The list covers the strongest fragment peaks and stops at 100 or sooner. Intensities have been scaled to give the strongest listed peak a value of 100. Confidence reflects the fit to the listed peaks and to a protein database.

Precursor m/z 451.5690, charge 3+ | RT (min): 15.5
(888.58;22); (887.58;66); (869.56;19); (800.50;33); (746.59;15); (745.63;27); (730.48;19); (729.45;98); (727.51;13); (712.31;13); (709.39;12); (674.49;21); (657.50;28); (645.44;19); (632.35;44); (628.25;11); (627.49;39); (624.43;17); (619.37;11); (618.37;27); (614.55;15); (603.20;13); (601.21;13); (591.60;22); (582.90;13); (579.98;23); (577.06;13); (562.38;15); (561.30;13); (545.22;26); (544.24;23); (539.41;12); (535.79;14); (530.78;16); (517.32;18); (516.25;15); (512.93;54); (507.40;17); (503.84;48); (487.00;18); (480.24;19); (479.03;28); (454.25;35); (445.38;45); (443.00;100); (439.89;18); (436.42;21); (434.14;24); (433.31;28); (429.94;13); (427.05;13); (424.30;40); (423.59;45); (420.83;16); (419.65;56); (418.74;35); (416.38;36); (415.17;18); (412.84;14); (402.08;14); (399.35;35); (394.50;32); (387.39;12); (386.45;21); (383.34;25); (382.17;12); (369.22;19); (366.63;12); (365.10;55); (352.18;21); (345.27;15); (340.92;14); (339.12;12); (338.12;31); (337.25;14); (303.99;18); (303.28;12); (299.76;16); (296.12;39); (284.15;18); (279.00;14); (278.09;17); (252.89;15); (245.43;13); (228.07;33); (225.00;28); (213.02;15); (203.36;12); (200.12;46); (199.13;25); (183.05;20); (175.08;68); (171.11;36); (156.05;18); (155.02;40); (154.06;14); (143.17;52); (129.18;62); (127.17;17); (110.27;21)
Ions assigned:
175.08: y1 +R
303.28: y2 +Q
416.38: y3 +L
545.22: y4 +E
632.35: y5 +S
729.45: y6 +P
365.10: y6^2
800.50: y7 +A
887.58: y8 +S
512.93: y9^2 +H
627.49: y12^2 +ASA
418.74: y12^3
171.11: b2 +VA
624.43: b7
143.17: a2
110.27: imm. H
730.48: y6+i
888.58: y8+i
Likeliest peptide: VASAHSAPSELQR (0.99)
Explained intensity: 28%
Backbone bonds with an ion: 11 of 12
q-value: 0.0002
Residues whose order the peaks leave open: S3-A4

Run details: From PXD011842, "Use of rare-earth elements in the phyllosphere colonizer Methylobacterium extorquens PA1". Derived from Methylorubrum extorquens PA1. Sample conditions: strain: PA1; material: bacterial cells. The proteins underwent trypsin digestion. The spectra come from Orbitrap Fusion, and fragmentation was by HCD. Fragments were measured at unit resolution, so match them within 0.5 m/z.